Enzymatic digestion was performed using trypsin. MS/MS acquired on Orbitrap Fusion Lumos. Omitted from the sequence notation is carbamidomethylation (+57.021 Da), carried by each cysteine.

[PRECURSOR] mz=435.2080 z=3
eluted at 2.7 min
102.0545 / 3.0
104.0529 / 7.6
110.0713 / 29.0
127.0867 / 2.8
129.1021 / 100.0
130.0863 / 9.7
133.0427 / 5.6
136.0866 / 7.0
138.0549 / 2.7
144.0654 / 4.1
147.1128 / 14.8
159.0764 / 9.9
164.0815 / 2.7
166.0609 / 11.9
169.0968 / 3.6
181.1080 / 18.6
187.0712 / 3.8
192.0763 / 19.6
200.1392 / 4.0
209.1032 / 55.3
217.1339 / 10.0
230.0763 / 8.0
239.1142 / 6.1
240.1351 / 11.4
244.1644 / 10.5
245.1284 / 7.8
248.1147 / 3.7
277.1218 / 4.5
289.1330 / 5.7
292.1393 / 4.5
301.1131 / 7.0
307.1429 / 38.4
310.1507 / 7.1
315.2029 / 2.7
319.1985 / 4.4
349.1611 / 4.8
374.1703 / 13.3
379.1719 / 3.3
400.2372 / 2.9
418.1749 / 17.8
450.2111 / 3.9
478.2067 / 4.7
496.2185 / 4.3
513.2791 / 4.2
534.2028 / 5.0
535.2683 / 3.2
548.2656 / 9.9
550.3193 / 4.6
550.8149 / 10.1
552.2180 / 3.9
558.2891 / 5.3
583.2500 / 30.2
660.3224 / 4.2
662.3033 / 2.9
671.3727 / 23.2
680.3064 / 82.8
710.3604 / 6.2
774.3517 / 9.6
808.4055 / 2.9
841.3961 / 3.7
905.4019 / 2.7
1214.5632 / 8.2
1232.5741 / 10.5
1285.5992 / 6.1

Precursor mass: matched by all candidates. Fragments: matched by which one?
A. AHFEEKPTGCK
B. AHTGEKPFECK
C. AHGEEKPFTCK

Candidate B: AHTGEKPFECK. Per candidate, the matched b and y ions number 5 for A, 10 for B and 5 for C.

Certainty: high
Interpreted peaks: 102.0545 Imm-E, 110.0713 Imm-H, 129.1021 y1-18, 130.0863 y1-17, 133.0427 Imm-C(cam), 147.1128 y1, 159.0764 int TG, 181.1080 a2, 187.0712 int GE, 209.1032 b2, 217.1339 int PF-28, 239.1142 int HT, 245.1284 int PF, 289.1330 y2-18, 292.1393 b3-18, 307.1429 y2, 310.1507 b3, 349.1611 b4-18, 374.1703 int PFE, 418.1749 y3-18, 478.2067 b5-18, 496.2185 b5, 534.2028 int PFEC, 548.2656 y9^2, 583.2500 y4, 662.3033 y5-18, 680.3064 y5, 808.4055 y6, 1214.5632 y10-18, 1232.5741 y10